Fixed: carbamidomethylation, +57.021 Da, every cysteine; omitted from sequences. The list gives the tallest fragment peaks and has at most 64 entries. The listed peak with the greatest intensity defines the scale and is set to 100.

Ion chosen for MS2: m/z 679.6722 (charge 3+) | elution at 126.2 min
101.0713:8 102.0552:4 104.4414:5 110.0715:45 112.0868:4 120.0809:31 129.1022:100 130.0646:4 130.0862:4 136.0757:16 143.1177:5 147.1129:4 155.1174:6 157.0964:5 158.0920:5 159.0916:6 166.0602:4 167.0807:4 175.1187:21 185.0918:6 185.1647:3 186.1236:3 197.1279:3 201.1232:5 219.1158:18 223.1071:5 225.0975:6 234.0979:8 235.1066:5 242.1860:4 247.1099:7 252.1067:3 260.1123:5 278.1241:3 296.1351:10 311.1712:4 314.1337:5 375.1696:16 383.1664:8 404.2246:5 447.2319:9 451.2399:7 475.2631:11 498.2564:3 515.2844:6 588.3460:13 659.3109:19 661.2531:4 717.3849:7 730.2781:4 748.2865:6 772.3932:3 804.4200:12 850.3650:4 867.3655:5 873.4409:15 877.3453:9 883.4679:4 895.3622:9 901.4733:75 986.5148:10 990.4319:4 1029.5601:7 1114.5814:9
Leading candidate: GTHSYDSFIKPSELAASAR
Est. probability: 0.99
Modifications: none; Molecular formula: C89H137N25O30; Theoretical neutral mass: 2035.9963 Da; Explained intensity: 56%; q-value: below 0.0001; Taxon: Bordetella bronchiseptica; Order not fixed by the main ion series: G1-H3, Y5-D6, A16-A18
What each peak is:
102.0552: E immonium
110.0715: H immonium
112.0868: R-NH3 immonium
120.0809: F immonium
136.0757: Y immonium
157.0964: int. PS-CO
158.0920: y1-NH3
167.0807: int. PS-H2O
175.1187: y1
185.0918: int. PS
225.0975: int. HS
235.1066: int. SF
242.1860: int. IK
278.1241: b3-H2O
296.1351: b3
314.1337: int. PSE
383.1664: b4
404.2246: y4
451.2399: y9++
475.2631: y5
498.2564: int. PSELA
515.2844: y10++
588.3460: y6
661.2531: b6
717.3849: y7
730.2781: b7-H2O
748.2865: b7
804.4200: y8
867.3655: a8
877.3453: b8-H2O
883.4679: y9-H2O
895.3622: b8
901.4733: y9
990.4319: b9-H2O
1029.5601: y10

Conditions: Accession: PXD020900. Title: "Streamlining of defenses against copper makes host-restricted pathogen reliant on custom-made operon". In terms of species, the sample is from Bordetella bronchiseptica. Proteins were cut into peptides with trypsin. Data were collected on Q Exactive.